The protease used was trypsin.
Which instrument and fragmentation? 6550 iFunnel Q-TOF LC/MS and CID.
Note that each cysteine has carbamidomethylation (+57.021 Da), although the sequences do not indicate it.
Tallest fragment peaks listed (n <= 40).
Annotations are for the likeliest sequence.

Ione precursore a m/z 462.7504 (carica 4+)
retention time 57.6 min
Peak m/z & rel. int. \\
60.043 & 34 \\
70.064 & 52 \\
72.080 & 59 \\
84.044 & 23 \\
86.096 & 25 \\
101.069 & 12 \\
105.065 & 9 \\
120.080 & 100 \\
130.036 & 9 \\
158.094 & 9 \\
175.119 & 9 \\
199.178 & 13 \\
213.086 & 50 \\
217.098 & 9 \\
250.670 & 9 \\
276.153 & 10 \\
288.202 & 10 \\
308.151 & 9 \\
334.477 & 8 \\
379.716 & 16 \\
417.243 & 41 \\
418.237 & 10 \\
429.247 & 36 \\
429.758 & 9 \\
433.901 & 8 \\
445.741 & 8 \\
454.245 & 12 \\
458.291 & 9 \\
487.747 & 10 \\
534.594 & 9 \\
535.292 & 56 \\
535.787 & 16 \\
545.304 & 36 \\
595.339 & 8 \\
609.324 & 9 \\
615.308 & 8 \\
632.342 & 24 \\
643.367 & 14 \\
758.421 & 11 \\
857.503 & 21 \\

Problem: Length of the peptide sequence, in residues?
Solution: It has 16 residues.

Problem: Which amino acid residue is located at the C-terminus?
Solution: R, that is, arginine.

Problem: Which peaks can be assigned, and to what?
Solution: 175.119 -> y1 +R, 288.202 -> y2 +L, 417.243 -> y3 +E, 545.304 -> y4 +Q, 632.342 -> y5 +S, 758.421 -> b7, 379.716 -> b7++, 857.503 -> b8 +V, 429.247 -> b8++, 535.292 -> b10++ +PD, 158.094 -> y1-NH3, 615.308 -> y5-NH3, 213.086 -> int. PD, 60.043 -> imm. S, 70.064 -> imm. P, 72.080 -> imm. V, 84.044 -> imm. E-H2O, 86.096 -> imm. L/I, 101.069 -> imm. Q, 120.080 -> imm. F

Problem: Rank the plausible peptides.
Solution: VLHHTIGVPDFSQELR
P(correct): 0.99
Also possible: none

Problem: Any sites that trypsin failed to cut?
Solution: Missed cleavages: none.

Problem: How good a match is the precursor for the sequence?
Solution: The calculated m/z comes out at 462.7495, for an error of +1.9 ppm.